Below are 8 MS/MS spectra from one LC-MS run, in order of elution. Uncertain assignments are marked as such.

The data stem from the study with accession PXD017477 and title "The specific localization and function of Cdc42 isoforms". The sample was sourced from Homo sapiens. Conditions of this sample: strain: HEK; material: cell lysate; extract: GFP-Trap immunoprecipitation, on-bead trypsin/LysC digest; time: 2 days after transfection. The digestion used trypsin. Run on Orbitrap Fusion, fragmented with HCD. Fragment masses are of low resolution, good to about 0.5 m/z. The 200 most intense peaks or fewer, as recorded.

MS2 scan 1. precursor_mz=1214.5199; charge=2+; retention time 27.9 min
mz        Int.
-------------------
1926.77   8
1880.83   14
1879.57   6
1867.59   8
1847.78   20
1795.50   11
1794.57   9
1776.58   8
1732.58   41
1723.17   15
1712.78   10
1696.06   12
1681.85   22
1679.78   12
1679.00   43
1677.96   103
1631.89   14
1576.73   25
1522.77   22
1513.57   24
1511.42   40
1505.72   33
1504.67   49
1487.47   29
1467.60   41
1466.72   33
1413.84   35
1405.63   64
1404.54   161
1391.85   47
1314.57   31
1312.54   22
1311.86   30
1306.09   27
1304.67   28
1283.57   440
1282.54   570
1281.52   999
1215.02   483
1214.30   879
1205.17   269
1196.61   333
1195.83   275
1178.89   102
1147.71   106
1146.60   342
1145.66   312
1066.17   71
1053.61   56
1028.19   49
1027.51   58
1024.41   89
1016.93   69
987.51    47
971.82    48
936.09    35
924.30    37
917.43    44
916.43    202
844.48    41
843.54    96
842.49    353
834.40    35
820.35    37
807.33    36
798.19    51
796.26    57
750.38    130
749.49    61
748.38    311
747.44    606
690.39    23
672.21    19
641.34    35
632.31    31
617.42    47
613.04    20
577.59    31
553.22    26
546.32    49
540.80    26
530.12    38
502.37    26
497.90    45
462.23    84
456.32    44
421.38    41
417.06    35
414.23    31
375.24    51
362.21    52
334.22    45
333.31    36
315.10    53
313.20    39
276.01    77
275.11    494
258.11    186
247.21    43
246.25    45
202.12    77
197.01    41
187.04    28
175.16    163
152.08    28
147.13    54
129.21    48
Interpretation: HHSWSDSSVGCEQAPEEVSEAR isolated at M+1
Confidence: 90%
Source protein: Midasin (MDN1, Q9NU22) | Protein positions: 511-532
Peak annotations:
* 175.16 = y1
* 246.25 = y2
* 258.11 = b2-NH3
* 275.11 = b2
* 334.22 = a3
* 362.21 = b3
* 375.24 = y3
* 462.23 = y4
* 690.39 = y6
* 747.44 = b14-H2O^2
* 750.38 = b6
* 820.35 = b7-NH3
* 916.43 = y8
* 917.43 = y8+i
* 924.30 = b8
* 987.51 = y9
* 1024.41 = y19-H2O^2
* 1145.66 = y21^2
* 1205.17 = prec-H2O^2
* 1312.54 = b12
* 1404.54 = y13
* 1405.63 = y13+i

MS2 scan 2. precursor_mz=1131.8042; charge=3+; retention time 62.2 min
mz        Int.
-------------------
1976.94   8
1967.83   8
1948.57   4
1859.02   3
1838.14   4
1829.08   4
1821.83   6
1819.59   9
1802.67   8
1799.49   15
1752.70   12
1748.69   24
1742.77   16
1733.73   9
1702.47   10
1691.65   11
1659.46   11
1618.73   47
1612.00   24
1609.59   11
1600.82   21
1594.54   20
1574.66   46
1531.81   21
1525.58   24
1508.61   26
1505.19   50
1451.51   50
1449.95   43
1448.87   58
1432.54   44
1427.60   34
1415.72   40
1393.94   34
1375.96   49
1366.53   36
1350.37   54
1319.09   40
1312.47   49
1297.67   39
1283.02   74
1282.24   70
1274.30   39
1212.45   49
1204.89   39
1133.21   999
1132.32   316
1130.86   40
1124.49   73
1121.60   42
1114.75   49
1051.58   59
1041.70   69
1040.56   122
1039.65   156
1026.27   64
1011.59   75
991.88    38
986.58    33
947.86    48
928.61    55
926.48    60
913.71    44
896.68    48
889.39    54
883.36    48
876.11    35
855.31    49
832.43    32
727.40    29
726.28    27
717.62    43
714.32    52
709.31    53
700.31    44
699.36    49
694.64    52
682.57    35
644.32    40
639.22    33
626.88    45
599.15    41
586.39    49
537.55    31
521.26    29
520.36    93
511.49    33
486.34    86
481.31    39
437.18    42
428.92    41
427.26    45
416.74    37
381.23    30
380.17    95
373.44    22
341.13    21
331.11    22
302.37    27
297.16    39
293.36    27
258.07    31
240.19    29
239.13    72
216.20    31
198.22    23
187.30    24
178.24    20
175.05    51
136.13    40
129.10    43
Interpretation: IEHTYTGGVDSDLGEAMSDCDPD[-18.0106]GPLM[+15.9949]CHTTK
Confidence: 15%
Alternatives: IEHTYTGGVDSDLGEAMSDCDPDGPLM[+15.9949]CHT[-18.0106]TK (confidence 5%); IEHTYTGGVDSDLGEAMSDCDPDGPLM[+15.9949]CHTT[-18.0106]K (confidence 5%)
Peak annotations (top candidate):
* 129.10 = y1-H2O
* 136.13 = immonium Y
* 175.05 = y3^2
* 331.11 = y3-H2O
* 373.44 = b6^2
* 380.17 = b3
* 381.23 = b3+i
* 481.31 = b4
* 486.34 = y4
* 537.55 = b10^2
* 644.32 = b5
* 727.40 = b6-H2O
* 832.43 = y7-NH3
* 889.39 = b17^2
* 1312.47 = y12
* 1366.53 = y27-H2O^2
* 1375.96 = y27^2
* 1415.72 = y13
* 1427.60 = b14-H2O
* 1574.66 = b15
* 1748.69 = y16
* 1802.67 = y17-NH3
* 1819.59 = y17
* 1948.57 = y18

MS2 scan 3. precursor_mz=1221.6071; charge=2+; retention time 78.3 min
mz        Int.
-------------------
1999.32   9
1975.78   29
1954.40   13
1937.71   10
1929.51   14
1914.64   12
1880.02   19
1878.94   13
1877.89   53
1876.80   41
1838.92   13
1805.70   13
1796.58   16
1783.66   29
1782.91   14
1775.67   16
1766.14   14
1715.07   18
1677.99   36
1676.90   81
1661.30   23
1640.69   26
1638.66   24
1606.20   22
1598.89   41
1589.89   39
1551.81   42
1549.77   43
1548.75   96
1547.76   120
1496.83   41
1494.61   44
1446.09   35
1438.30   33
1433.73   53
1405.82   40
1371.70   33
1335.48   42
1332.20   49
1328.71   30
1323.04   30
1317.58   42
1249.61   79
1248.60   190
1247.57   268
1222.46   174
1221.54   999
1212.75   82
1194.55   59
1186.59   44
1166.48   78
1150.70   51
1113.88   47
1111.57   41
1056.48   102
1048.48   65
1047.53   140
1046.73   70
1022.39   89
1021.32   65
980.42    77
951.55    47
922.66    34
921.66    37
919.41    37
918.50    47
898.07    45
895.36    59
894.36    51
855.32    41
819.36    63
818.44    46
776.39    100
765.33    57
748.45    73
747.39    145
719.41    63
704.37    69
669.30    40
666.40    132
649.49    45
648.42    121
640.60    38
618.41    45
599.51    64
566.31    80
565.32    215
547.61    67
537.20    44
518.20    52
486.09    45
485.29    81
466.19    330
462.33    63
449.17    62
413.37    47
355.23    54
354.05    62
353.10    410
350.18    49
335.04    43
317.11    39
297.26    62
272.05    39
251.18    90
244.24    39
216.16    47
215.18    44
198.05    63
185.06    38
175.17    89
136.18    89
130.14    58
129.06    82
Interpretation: TNHLVTVEGGWPQFGVGAEICAR isolated at M+1
Confidence: 90%
Source protein: Pyruvate dehydrogenase E1 component subunit beta, mitochondrial (PDHB, P11177) | Protein positions: 286-308
Peak annotations:
* 175.17 = y1
* 198.05 = b2-H2O
* 216.16 = b2
* 335.04 = b3-H2O
* 353.10 = b3
* 354.05 = b3+i
* 449.17 = b4-NH3
* 462.33 = y4
* 466.19 = b4
* 537.20 = a5
* 565.32 = b5
* 566.31 = b5+i
* 648.42 = b6-H2O
* 666.40 = b6
* 719.41 = y7
* 747.39 = b7-H2O
* 765.33 = b7
* 818.44 = y8
* 894.36 = b8
* 951.55 = b9
* 980.42 = a10
* 1022.39 = y10
* 1113.88 = y21^2
* 1150.70 = y11
* 1194.55 = b11
* 1247.57 = y12
* 1248.60 = y12+i
* 1433.73 = y13
* 1547.76 = y15
* 1676.90 = y16
* 1677.99 = y16+i
* 1775.67 = y17
* 1876.80 = y18
* 1877.89 = y18+i
* 1975.78 = y19

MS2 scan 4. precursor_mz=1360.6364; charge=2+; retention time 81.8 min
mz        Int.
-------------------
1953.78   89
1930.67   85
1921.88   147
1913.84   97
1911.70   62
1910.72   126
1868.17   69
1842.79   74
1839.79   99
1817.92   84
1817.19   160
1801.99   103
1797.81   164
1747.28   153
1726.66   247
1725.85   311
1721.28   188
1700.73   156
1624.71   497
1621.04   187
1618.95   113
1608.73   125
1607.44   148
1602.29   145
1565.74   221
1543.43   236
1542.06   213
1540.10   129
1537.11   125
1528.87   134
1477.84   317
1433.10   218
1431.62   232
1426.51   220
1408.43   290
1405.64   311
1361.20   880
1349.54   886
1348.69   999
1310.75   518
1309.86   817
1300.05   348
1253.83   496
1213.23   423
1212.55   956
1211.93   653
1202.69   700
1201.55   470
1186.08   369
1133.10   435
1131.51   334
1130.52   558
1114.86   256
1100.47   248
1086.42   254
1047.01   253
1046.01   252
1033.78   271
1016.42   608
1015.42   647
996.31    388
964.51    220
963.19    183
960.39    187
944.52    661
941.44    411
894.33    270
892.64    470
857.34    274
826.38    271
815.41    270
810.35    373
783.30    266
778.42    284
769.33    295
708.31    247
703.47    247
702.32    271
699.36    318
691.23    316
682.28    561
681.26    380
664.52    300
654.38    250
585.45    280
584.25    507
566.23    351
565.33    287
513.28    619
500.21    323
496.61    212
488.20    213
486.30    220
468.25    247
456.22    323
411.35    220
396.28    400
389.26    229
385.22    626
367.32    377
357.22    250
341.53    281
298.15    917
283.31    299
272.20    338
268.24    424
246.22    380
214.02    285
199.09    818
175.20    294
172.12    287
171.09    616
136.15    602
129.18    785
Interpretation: TPVPSTVQANTFEFADAEEDDE(-18.01)VKV
Confidence: 40%
Alternatives: TPVPSTVQANTFEFADAEED(-18.01)DEVKV (confidence 15%); TPVPSTVQANTFEFADAEEDD(-18.01)EVKV (confidence 15%); TPVPSTVQANTFEFADAEE(-18.01)DDEVKV (confidence 15%)
Source protein: Cdc42 effector protein 1 (CDC42EP1, Q00587) | Protein positions: 367-391
Peak annotations (top candidate):
* 171.09 = a2
* 199.09 = b2
* 246.22 = y2
* 298.15 = b3
* 456.22 = y4
* 565.33 = b6-H2O
* 654.38 = a7
* 682.28 = b7
* 810.35 = b8
* 815.41 = y7
* 944.52 = y8
* 1015.42 = y9
* 1130.52 = y10
* 1131.51 = y10+i
* 1201.55 = y11
* 1348.69 = y12
* 1349.54 = y12+i
* 1477.84 = y13
* 1624.71 = y14
* 1725.85 = y15
* 1726.66 = y15+i
* 1839.79 = y16
* 1910.72 = y17
* 1911.70 = y17+i

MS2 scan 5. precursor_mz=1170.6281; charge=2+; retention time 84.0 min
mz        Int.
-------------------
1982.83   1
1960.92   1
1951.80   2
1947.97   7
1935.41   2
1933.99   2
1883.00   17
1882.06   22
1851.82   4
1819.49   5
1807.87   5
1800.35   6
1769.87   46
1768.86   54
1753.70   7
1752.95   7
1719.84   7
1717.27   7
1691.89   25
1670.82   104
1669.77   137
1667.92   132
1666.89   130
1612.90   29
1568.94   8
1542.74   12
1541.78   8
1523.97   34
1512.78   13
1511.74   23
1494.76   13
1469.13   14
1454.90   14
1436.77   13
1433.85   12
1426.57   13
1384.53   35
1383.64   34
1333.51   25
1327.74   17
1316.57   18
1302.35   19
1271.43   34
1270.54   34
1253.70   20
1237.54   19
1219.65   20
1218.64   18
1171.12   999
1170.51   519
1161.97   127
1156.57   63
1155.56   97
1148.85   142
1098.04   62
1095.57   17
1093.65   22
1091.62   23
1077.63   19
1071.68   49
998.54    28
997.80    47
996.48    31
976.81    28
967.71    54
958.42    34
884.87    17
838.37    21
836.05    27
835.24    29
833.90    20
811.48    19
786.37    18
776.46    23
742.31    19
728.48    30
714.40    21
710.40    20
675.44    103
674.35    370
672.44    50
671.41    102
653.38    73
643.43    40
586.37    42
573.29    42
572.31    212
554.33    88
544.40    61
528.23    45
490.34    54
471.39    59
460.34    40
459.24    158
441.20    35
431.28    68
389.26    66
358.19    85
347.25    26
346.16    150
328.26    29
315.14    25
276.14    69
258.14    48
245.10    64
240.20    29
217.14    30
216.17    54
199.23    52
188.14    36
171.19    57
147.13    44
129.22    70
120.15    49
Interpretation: TPFLLVGTQIDLRD(-18.01)DPSTIEK
Confidence: 55%
Alternatives: TPFLLVGTQID(-18.01)LRDDPSTIEK (confidence 15%); TPFLLVGTQIDLRDD(-18.01)PSTIEK (confidence 15%)
Source protein: Cell division control protein 42 homolog (CDC42, P60953) | Protein positions: 108-128
Peak annotations (top candidate):
* 120.15 = immonium F
* 147.13 = y1
* 171.19 = a2
* 199.23 = b2
* 258.14 = y2-H2O
* 276.14 = y2
* 328.26 = b3-H2O
* 346.16 = b3
* 389.26 = y3
* 431.28 = a4
* 441.20 = b4-H2O
* 459.24 = b4
* 460.34 = b4+i
* 490.34 = y4
* 544.40 = a5
* 554.33 = b5-H2O
* 572.31 = b5
* 573.29 = b5+i
* 643.43 = a6
* 653.38 = b6-H2O
* 671.41 = b6
* 672.44 = b6+i
* 674.35 = y6
* 675.44 = y6+i
* 710.40 = b7-H2O
* 728.48 = b7
* 776.46 = b14^2
* 811.48 = b8-H2O
* 833.90 = b15^2
* 884.87 = y16^2
* 1071.68 = y19^2
* 1155.56 = y10
* 1156.57 = y10+i
* 1161.97 = prec-H2O^2
* 1253.70 = y11-NH3
* 1270.54 = y11
* 1271.43 = y11+i
* 1383.64 = y12
* 1384.53 = y12+i
* 1436.77 = b13-H2O
* 1454.90 = b13
* 1494.76 = y13-NH3
* 1511.74 = y13
* 1512.78 = y13+i
* 1612.90 = y14
* 1666.89 = b15
* 1667.92 = b15+i
* 1669.77 = y15
* 1670.82 = y15+i
* 1768.86 = y16
* 1769.87 = y16+i
* 1882.06 = y17
* 1883.00 = y17+i
* 1933.99 = b18-H2O

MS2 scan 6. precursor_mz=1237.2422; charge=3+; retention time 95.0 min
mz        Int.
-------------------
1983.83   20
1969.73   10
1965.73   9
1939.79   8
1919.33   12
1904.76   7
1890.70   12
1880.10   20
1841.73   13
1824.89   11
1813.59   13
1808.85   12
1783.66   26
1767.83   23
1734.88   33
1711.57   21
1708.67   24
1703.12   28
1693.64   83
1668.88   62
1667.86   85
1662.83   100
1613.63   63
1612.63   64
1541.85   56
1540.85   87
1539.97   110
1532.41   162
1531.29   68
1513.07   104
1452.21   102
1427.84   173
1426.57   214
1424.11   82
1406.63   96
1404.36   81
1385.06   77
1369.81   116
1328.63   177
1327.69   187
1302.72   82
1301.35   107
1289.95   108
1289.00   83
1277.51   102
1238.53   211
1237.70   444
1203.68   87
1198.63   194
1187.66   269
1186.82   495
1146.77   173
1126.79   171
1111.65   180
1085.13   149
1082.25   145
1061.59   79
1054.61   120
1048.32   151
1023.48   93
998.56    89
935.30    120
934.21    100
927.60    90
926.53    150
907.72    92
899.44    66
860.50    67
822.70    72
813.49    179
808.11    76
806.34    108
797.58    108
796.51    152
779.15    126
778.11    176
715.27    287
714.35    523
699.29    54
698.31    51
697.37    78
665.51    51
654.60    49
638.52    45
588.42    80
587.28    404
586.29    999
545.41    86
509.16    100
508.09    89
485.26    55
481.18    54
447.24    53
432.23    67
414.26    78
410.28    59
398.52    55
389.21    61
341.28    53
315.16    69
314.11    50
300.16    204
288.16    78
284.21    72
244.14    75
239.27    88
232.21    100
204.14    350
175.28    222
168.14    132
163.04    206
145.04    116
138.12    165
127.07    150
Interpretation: SVEGYYQESGRAGRDGEISHCLLFYTYHDVTR isolated at M+1
Confidence: 30%
Peak annotations:
* 175.28 = y1
* 288.16 = a3
* 699.29 = b6
* 714.35 = y11^2
* 1054.61 = y8
* 1085.13 = y18^2
* 1327.69 = b12
* 1328.63 = b12+i
* 1427.84 = y11
* 1667.86 = y13 or b29^2
* 1767.83 = b31^2

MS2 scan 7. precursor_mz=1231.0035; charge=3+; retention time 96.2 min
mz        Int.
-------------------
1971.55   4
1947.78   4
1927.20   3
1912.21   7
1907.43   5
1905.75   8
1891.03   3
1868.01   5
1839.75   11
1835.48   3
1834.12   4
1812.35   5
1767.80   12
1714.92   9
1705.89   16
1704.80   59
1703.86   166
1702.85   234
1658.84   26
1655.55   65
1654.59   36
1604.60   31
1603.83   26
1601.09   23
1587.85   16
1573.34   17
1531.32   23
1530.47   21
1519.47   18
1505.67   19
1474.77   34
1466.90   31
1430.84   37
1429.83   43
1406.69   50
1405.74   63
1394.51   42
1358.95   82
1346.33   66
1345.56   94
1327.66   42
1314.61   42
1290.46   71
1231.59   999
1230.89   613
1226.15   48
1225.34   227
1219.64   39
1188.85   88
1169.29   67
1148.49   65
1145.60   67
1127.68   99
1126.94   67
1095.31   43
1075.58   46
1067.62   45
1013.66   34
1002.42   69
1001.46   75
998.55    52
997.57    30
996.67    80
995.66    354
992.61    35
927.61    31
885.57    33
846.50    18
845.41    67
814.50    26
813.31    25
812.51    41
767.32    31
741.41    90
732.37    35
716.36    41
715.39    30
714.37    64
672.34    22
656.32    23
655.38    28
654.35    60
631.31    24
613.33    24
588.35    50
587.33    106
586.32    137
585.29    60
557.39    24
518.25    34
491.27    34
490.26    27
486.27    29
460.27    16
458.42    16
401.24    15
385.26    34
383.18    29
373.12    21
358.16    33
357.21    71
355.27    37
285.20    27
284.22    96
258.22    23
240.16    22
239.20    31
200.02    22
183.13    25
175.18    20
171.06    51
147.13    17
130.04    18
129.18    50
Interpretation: VALVTFNSAAHNKPSLIRDLLDTVLPHLYNETK isolated at M+1
Confidence: 80%
Alternatives: VALVTFNSAAHN(+0.98)KPSLIRDLLDTVLPHLYNETK (confidence 10%)
Source protein: Cullin-associated NEDD8-dissociated protein 1 (CAND1, Q86VP6) | Protein positions: 1025-1057
Peak annotations (top candidate):
* 147.13 = y1
* 171.06 = b2
* 284.22 = b3
* 355.27 = a4
* 383.18 = b4
* 491.27 = y4
* 631.31 = b6
* 654.35 = y5
* 655.38 = y5+i
* 767.32 = y6
* 814.50 = b8-H2O
* 1001.46 = y8
* 1148.49 = b31^3
* 1169.29 = y20^2
* 1188.85 = b22^2
* 1290.46 = y22^2
* 1314.61 = y11
* 1345.56 = b25^2
* 1358.95 = y23^2
* 1394.51 = y24^2
* 1530.47 = y27^2
* 1603.83 = y28^2
* 1654.59 = y29^2

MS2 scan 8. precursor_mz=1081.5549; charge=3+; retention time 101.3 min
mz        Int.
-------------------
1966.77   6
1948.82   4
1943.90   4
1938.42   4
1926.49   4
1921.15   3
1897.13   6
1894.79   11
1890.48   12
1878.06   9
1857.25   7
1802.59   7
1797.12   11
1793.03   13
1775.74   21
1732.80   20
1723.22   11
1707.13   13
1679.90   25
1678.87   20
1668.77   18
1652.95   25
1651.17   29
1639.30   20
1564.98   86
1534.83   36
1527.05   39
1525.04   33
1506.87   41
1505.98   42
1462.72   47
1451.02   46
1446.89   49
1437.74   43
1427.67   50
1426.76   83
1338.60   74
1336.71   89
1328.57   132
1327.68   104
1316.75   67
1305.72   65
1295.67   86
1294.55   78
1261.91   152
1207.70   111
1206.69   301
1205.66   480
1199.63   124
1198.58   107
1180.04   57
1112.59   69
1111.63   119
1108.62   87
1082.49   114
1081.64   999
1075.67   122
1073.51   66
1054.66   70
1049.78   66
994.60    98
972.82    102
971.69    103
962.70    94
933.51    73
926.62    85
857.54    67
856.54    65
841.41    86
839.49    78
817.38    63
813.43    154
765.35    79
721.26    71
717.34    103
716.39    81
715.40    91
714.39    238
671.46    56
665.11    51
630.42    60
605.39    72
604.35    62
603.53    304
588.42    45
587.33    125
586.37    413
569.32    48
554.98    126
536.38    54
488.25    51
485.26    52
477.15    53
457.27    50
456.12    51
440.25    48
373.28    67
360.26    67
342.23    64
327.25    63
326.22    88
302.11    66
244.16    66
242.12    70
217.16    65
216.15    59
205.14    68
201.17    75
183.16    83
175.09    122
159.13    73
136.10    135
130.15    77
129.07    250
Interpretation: unassigned